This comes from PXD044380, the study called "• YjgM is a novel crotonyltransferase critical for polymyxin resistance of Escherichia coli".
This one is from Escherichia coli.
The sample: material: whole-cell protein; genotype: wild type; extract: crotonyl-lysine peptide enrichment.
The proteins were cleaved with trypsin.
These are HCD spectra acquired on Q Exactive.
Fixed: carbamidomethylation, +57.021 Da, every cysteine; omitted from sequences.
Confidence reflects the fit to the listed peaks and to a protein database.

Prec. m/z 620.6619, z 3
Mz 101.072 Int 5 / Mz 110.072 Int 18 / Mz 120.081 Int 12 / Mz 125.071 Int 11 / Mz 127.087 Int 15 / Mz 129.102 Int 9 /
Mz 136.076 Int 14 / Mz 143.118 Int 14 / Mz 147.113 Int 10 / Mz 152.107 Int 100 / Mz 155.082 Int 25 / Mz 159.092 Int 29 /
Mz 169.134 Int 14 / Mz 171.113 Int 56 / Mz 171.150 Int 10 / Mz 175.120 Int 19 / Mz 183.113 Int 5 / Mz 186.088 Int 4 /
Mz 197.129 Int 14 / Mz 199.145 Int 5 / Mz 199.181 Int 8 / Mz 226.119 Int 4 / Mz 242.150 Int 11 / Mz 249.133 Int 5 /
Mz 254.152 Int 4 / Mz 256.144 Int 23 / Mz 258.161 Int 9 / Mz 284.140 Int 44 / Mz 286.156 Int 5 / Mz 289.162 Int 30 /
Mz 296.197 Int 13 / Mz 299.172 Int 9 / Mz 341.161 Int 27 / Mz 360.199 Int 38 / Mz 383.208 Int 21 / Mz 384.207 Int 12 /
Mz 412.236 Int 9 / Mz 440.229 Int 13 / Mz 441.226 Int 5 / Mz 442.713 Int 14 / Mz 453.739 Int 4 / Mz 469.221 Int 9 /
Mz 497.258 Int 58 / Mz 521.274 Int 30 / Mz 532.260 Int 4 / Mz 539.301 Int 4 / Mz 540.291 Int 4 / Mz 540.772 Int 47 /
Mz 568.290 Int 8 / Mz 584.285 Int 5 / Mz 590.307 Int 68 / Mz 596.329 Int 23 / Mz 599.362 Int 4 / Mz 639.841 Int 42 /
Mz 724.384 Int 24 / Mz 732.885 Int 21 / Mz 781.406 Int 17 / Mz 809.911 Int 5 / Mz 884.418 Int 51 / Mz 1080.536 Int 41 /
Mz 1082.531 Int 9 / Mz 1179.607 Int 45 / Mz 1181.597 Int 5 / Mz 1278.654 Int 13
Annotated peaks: {"175.120": "y1", "289.162": "y3", "360.199": "y4", "497.258": "y5", "249.133": "y5^2", "596.329": "y6", "724.384": "y7", "884.418": "y8", "442.713": "y8^2", "1080.536": "y9", "540.772": "y9^2", "1179.607": "y10", "590.307": "y10^2", "639.841": "y11^2", "732.885": "y12^2", "781.406": "y13^2", "809.911": "y14^2", "171.113": "b2", "242.150": "b3", "299.172": "b4", "532.260": "y9-NH3^2", "143.118": "a2", "127.087": "int(GP-CO)", "155.082": "int(GP)", "171.150": "int(VV-CO)", "186.088": "int(GAG)", "199.145": "int(VV)", "226.119": "int(AGP)", "256.144": "int(PW-CO)", "258.161": "int(WV-CO)", "284.140": "int(PW)", "286.156": "int(WV)", "296.197": "int(VK[+68.0262])", "341.161": "int(GPW)", "383.208": "int(PWV)", "440.229": "int(GPWV)", "584.285": "int(VK[+68.0262]CQ)", "101.072": "imm(Q)", "110.072": "imm(H)", "159.092": "imm(W)"}
Peptide call: IGAGPWVVK[+68.0262]CQVHAGGR
Estimated confidence: 0.99
Modified residues: crotonylation on K9; Mass error: +0.8 ppm; Share of listed intensity explained: 74%; Bond coverage: 14 of 16; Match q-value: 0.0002; From protein: Succinate--CoA ligase [ADP-forming] subunit beta (sucC, P0A838); Organism: Escherichia coli; Observed mass: 1858.964 Da; Residues whose order the peaks leave open: I1-G2